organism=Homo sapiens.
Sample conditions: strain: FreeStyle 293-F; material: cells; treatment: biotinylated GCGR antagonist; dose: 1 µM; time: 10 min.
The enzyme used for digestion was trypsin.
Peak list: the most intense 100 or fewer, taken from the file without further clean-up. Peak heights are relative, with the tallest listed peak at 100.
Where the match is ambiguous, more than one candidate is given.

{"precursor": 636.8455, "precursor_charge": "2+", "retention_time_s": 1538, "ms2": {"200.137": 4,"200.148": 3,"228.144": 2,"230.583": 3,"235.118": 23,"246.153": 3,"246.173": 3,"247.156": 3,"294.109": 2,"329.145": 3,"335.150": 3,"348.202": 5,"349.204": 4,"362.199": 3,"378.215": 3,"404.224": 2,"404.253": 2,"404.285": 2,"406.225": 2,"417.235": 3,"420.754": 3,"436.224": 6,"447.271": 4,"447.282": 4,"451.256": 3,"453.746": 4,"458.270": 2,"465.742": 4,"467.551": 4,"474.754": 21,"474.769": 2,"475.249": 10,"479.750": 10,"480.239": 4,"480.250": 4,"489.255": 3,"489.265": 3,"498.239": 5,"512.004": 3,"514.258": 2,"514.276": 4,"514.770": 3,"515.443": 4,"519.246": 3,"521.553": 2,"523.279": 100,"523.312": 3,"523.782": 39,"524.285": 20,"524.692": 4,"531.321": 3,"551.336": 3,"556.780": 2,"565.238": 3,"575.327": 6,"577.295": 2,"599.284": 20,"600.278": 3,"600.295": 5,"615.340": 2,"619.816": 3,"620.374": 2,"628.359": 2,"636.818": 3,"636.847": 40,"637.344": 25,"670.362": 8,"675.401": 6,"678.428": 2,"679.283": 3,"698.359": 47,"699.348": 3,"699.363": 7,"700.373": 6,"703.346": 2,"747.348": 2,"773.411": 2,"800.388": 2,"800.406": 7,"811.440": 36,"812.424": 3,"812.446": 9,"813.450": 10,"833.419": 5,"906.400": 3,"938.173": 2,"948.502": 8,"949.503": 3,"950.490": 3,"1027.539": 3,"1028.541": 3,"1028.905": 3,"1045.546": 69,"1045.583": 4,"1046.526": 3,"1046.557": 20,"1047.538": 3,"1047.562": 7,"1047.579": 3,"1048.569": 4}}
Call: (+57.02)-GIPHLVTHDAR 0.60
Measured neutral mass: 1271.676 Da
Assignments: a(2) (200.137); y(2)-H2O (228.144); internal PH (235.118); y(2) (246.153); internal IPH (348.202); y(7)^2 (406.225); internal PHLV (447.271); y(8)-H2O^2 (465.742); y(8)^2 (474.754); y(4)-H2O (480.239); y(4) (498.239); b(9)^2 (514.276); y(9)-NH3^2 (514.770); y(9)^2 (523.279); y(9)^2 M+1 (523.782); y(9)^2 M+2 (524.285); b(5) (575.327); y(5) (599.284); p^2 (636.847); p^2 M+1 (637.344); y(6) (698.359); y(6) M+1 (699.363); y(7) (811.440); y(7) M+1 (812.446); y(8) (948.502); y(8) M+1 (949.503); b(9) (1027.539); b(9) M+1 (1028.541); y(9) (1045.546); y(9) M+1 (1046.557); y(9) M+2 (1047.562); y(9) M+3 (1048.569)